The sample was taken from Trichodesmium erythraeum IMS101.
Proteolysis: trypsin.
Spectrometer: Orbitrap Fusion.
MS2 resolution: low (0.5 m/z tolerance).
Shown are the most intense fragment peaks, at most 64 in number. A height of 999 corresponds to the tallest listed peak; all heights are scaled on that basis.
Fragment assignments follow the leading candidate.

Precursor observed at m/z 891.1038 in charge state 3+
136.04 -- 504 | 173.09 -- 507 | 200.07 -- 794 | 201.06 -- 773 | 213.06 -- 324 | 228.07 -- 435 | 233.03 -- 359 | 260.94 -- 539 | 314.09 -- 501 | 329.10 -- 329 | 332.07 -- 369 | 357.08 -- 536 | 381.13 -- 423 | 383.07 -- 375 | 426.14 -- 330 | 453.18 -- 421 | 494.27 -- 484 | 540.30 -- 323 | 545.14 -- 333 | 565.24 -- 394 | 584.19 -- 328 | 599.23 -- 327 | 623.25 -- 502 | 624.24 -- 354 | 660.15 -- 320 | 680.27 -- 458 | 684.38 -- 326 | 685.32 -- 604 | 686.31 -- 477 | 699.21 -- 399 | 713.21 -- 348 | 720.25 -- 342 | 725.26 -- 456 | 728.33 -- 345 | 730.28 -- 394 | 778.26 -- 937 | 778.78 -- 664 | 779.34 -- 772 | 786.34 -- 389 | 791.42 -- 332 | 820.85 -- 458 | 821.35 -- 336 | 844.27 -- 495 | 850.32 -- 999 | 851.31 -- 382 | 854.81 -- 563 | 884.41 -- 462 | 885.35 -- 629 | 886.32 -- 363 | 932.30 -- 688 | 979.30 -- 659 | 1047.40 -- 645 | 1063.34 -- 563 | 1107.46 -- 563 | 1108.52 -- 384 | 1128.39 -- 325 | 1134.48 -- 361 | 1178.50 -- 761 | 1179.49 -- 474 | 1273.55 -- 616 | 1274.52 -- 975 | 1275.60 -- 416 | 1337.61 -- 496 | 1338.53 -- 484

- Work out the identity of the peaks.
  850.32 [y8] | 779.34 [y7] | 1178.50 [y11] | 979.30 [y9] | 1107.46 [y10] | 260.94 [b2] | 136.04 [imm Y] | 844.27 [b8] | 494.27 [y4] | 1179.49 [y11 13C] | 680.27 [y6] | 381.13 [y3] | 565.24 [y5] | 1108.52 [y10 13C] | 851.31 [y8 13C] | 332.07 [b3] | 233.03 [a2] | 660.15 [b6]

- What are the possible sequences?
  MEAAEKLASNYDAVAQEAVDAIYAK
Posterior probability: 0.99

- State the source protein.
  Phycobilisome protein (Tery_0983, Q117G1), residues 38 to 62.

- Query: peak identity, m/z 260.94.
  The peak at m/z 260.94 belongs to b2, i.e. the first 2 residues (ME), charge 1+.